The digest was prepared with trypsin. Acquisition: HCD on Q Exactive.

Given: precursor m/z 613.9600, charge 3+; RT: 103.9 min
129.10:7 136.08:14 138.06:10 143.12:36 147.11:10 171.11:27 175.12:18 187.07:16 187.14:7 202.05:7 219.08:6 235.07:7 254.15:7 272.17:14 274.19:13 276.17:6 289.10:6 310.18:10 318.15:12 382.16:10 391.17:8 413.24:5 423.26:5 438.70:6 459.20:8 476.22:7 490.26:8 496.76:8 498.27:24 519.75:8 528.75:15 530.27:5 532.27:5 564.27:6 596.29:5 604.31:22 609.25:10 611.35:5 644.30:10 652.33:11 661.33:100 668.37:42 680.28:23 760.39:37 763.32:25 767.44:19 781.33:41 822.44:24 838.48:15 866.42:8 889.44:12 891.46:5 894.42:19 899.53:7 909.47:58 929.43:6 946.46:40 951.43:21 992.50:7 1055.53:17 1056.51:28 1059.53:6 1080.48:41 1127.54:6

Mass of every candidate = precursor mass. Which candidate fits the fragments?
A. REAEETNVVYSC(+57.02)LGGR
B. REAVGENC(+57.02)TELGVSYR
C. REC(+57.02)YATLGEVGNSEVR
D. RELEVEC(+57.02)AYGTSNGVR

The answer is REC(+57.02)YATLGEVGNSEVR, option C. Count of matched b and y ions: 3 for A, 1 for B, 18 for C and 2 for D.

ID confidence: 0.99
Annotated peaks: 136.08 is imm. Y | 175.12 is y1 | 187.07 is internal GE | 274.19 is y2 | 382.16 is b6-H2O++ | 391.17 is b6++ | 438.70 is b7-H2O++ | 476.22 is b8++ | 490.26 is y4 | 530.27 is y10++ | 604.31 is y5 | 609.25 is b4 | 644.30 is y6-NH3 | 661.33 is y6 | 680.28 is b5 | 760.39 is y7 | 763.32 is b6-H2O | 781.33 is b6 | 866.42 is a7 | 889.44 is y8 | 894.42 is b7 | 929.43 is y9-NH3 | 946.46 is y9 | 951.43 is b8 | 1059.53 is y10 | 1080.48 is b9
Apparently also in the isolation window: VAM(+15.99)SGLNDLYK (2+, m/z 613.80): 147.11 is y1 | 171.11 is b2 | 310.18 is y2 | 318.15 is b3 | 423.26 is y3 | 652.33 is y5 | 822.44 is y7 | 909.47 is y8 | 1127.54 is y10